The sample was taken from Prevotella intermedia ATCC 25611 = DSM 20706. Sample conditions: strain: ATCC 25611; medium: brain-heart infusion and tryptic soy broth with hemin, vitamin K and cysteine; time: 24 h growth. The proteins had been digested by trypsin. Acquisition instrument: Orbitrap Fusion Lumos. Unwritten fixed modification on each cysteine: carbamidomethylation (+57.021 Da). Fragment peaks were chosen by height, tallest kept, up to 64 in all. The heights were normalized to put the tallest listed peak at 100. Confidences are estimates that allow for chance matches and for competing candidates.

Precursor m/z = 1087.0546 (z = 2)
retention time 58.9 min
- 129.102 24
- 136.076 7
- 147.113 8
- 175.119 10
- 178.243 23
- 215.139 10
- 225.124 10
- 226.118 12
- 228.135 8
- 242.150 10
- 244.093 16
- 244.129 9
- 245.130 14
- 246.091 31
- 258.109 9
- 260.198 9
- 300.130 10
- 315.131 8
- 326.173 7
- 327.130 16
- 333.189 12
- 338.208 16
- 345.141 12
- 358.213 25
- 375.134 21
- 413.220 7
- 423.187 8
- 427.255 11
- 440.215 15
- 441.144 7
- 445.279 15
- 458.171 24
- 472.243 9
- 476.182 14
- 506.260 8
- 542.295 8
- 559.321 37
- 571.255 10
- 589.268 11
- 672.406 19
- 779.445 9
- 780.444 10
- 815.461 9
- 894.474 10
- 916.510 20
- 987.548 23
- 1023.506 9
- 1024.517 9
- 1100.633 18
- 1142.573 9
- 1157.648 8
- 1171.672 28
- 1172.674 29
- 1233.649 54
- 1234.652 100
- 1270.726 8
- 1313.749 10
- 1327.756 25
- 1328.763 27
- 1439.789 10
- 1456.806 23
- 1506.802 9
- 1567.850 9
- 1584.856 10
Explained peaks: 147.113 (y1 +K), 260.198 (y2 +L), 445.279 (y4 +NA), 559.321 (y5 +N), 672.406 (y6 +I), 815.461 (y7 +E[+14.0157]), 916.510 (y8 +T), 987.548 (y9 +A), 1100.633 (y10 +L), 1171.672 (y11 +A), 1270.726 (y12 +V), 1327.756 (y13 +G), 1456.806 (y14 +E), 1584.856 (y15 +Q), 246.091 (b2 +MN), 375.134 (b3 +E), 476.182 (b4 +T), 589.268 (b5 +L), 129.102 (y1-18), 542.295 (y5-17), 1439.789 (y14-17), 1567.850 (y15-17), 458.171 (b4-18), 571.255 (b5-18), 228.135 (int(GVA)), 300.130 (int(NNA)), 315.131 (int(QEG)), 327.130 (int(NET-18)), 345.141 (int(NET)), 472.243 (int(ETLQ)), 1172.674 (y11 13C), 1328.763 (y13 13C)
Putative peptide: MNETLQEGVALATE[+14.0157]INNALK
Probability: 0.90
Modifications: methylation on E14; Molecular formula: C92H157N25O33S; Calculated mass: 2172.1096 Da; Precursor error: -6.9 ppm; Stretches of unproven order: M1-N2, N17-A18